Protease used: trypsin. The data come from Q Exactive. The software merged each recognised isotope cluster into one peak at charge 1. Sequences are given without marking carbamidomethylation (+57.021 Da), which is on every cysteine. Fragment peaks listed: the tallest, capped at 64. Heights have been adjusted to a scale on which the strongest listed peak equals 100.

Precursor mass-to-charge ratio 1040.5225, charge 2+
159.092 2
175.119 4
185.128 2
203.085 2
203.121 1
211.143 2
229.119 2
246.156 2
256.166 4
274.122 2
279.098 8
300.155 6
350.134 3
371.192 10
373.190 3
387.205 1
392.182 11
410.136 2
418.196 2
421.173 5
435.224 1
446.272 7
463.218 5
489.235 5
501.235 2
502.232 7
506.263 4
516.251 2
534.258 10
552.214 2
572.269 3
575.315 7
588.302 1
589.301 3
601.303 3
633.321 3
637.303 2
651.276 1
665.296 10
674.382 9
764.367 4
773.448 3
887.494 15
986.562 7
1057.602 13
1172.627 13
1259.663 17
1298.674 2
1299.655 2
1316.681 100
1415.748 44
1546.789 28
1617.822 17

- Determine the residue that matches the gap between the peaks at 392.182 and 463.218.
  They sit 71.036 apart, and that matches alanine (A) (residue mass 71.037).

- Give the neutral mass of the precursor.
  First m/z − 1.00728, then × 2: 2079.030 Da.

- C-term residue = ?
  Arginine [R].

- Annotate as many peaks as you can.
  - 175.119: y1 +R
- 246.156: y2 +A
- 446.272: y4 +SL
- 575.315: y5 +E
- 674.382: y6 +V
- 773.448: y7 +V
- 887.494: y8 +N
- 986.562: y9 +V
- 1057.602: y10 +A
- 1172.627: y11 +D
- 1259.663: y12 +S
- 1316.681: y13 +G
- 1415.748: y14 +V
- 1546.789: y15 +M
- 1617.822: y16 +A
- 279.098: b2 +YD
- 392.182: b3 +L
- 463.218: b4 +A
- 534.258: b5 +A
- 665.296: b6 +M
- 764.367: b7 +V
- 1298.674: y13-H2O
- 1299.655: y13-NH3
- 435.224: a4
- 506.263: a5
- 637.303: a6
- 185.128: int LA
- 203.085: int AM
- 229.119: int DL
- 256.166: int LAA
- 274.122: int AAM
- 300.155: int DLA
- 371.192: int DLAA
- 373.190: int AAMV
- 387.205: int LAAM

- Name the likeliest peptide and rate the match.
  YDLAAMVGSDAVNVVESLAR [almost certain, 99%]

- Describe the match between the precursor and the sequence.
  The computed m/z is 1040.5226; the error is therefore -0.1 ppm.

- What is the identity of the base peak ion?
  Identity of m/z 1316.681: y13 - the last 13 residues (GSDAVNVVESLAR), charge 1+.

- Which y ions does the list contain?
  y1, y2, y4, y5, y6, y7, y8, y9, y10, y11, y12, y13, y14, y15 and y16.